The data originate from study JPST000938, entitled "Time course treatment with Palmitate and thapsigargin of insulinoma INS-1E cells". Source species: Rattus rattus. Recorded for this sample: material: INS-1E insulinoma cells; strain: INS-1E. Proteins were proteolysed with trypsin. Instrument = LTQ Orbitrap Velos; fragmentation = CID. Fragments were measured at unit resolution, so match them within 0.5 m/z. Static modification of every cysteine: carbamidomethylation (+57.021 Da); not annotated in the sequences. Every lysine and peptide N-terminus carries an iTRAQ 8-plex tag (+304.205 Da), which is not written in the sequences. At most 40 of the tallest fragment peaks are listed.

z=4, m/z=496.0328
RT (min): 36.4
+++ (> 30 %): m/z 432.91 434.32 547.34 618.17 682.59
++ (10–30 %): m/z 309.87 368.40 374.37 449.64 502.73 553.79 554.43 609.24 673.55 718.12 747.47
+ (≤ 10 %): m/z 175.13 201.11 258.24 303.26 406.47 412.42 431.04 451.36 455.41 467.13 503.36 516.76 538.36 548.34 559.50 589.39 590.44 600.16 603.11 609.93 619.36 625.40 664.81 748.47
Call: ELAEQELEKQR (almost certain)
Modifications: only the fixed ones; Molecular formula: C71[13C]14H145N23[15N]2O28; Error: -4.0 ppm; Explained intensity: 74%; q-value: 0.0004; From protein: Plectin (Plec, P30427); Residues: 1828-1838; Residues whose order the peaks leave open: none
Fragment ions:
175.13: y1
303.26: y2
309.87: b3++
368.40: y3++
374.37: b4++
412.42: y7+++
432.91: y4++
434.32: b1
455.41: y8+++
502.73: b6++
547.34: b2
548.34: b2 13C
553.79: y6++
559.50: b7++
618.17: y7++
673.55: y8-H2O++
682.59: y8++
718.12: y9++
747.47: b4
748.47: b4 13C